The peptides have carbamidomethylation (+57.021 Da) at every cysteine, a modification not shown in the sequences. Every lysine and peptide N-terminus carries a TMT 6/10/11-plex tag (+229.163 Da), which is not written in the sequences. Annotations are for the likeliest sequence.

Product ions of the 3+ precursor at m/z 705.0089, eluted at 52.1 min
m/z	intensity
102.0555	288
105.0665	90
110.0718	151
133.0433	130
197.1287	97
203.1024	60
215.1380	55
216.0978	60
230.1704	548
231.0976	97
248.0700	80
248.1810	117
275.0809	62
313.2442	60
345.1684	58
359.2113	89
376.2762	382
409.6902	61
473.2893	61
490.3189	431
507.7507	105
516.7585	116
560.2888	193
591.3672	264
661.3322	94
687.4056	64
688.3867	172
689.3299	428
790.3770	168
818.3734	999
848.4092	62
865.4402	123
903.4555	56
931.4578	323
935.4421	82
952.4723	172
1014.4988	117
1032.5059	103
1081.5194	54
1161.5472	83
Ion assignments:
376.2762	y_1
490.3189	y_2
591.3672	y_3
865.4402	y_5
952.4723	y_6
1081.5194	y_7
359.2113	b_1
560.2888	b_3
689.3299	b_4
818.3734	b_5
931.4578	b_6
1032.5059	b_7
1161.5472	b_8
473.2893	y_2-NH3
687.4056	y_4-H2O
688.3867	y_4-NH3
848.4092	y_5-NH3
935.4421	y_6-NH3
1014.4988	b_7-H2O
661.3322	a_4
790.3770	a_5
197.1287	int. LT-H2O
203.1024	int. TE-CO
215.1380	int. LT
216.0978	int. NT
231.0976	int. TE
248.0700	int. SC
275.0809	int. CN
102.0555	E immonium
133.0433	C(cam) immonium
230.1704	intact tag
Peptide: ESNEELTESCNTNK
Confidence: 99%
Not ruled out: -
Modified residues: only the fixed ones | Explained intensity: 88% | Bonds covered: 11 of 13 | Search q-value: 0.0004 | Source protein: Cystatin kininogen-type domain-containing protein (KNG1, A0ABI7ZEX4) | Protein positions: 331-344 | Taxon: Felis catus | Measured neutral mass: 2112.005 Da | Order taken from the database: S2-N3, C10-N11

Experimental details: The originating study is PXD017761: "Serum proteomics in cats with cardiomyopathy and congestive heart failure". Organism: Felis catus. The sample: material: serum. The proteins had been digested by trypsin. Source instrument: Q Exactive.